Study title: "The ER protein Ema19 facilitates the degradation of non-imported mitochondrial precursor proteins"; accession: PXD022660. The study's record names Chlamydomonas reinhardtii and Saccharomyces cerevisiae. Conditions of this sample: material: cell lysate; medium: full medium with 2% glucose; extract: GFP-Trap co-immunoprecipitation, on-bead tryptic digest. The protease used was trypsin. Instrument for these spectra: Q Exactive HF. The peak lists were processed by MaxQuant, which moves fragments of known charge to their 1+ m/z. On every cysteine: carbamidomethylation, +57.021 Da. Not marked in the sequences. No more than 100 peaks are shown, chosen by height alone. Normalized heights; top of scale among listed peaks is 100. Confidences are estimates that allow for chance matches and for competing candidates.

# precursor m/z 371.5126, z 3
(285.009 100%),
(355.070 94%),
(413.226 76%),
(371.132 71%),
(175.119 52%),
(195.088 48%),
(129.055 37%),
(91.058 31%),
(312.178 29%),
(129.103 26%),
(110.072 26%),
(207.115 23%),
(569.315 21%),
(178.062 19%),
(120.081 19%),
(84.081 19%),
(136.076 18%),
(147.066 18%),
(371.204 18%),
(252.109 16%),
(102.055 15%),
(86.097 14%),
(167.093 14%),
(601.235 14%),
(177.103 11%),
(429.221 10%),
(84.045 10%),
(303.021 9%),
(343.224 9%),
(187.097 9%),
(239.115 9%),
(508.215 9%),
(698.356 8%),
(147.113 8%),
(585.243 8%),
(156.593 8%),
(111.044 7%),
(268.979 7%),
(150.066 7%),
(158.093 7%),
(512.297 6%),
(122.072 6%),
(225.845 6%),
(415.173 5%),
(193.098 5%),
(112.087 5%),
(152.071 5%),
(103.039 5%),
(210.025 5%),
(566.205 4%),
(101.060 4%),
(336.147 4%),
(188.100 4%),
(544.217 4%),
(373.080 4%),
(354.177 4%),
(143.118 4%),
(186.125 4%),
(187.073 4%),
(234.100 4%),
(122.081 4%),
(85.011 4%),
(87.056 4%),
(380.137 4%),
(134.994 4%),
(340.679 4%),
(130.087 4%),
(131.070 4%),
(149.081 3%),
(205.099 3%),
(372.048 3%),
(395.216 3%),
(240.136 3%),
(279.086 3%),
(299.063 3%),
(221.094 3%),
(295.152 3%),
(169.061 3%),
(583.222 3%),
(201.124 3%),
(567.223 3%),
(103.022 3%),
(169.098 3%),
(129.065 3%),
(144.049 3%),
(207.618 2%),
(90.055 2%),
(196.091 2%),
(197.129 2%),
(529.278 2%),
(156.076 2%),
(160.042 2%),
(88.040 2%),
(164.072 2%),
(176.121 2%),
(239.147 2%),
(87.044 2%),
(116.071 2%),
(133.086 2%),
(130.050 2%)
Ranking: no confident match
Measured neutral mass: 1111.516 Da